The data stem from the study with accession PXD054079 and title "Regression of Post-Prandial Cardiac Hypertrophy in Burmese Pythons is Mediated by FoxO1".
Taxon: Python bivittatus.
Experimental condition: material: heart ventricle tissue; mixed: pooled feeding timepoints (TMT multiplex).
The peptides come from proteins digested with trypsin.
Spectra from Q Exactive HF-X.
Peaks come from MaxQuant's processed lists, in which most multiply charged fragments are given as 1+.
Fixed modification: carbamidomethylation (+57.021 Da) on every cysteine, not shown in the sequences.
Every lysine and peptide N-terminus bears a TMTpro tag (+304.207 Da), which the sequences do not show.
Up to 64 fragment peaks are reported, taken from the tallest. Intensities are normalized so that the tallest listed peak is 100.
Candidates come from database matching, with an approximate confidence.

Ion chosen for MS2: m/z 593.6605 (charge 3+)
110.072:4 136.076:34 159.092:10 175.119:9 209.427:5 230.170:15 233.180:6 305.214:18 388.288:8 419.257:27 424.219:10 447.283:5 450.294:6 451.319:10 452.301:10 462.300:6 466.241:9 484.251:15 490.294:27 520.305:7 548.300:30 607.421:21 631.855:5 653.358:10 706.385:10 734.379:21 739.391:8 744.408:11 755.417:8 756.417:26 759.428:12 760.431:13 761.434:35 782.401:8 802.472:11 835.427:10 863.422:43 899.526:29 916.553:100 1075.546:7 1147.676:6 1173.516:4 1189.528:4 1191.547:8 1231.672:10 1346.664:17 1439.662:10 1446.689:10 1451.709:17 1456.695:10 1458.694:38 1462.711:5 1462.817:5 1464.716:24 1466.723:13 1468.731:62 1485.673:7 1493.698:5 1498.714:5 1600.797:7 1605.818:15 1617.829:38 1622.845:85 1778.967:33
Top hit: NEWEPPDRK
Match probability: 0.99
Other candidates: nothing close
Calculated mass: 1777.9608 Da; Precursor mass error: -0.6 ppm; Cleavages seen: 6 of 8; Protein: Sorbin and SH3 domain-containing protein 2 isoform X1 (SORBS2, A0A9F5MUI1); Taxon: Python bivittatus; Order not fixed by the main ion series: P5-D7
Annotation:
159.092	imm(W)
305.214	tag ion
419.257	b1+
451.319	y1+
466.241	internal PPDR
520.305	a2+
548.300	b2+
607.421	y2+
706.385	a3+
734.379	b3+
802.472	y4-NH3+
835.427	a4+
863.422	b4+
899.526	y5-NH3+
916.553	y5+
1231.672	y7+
1778.967	parent+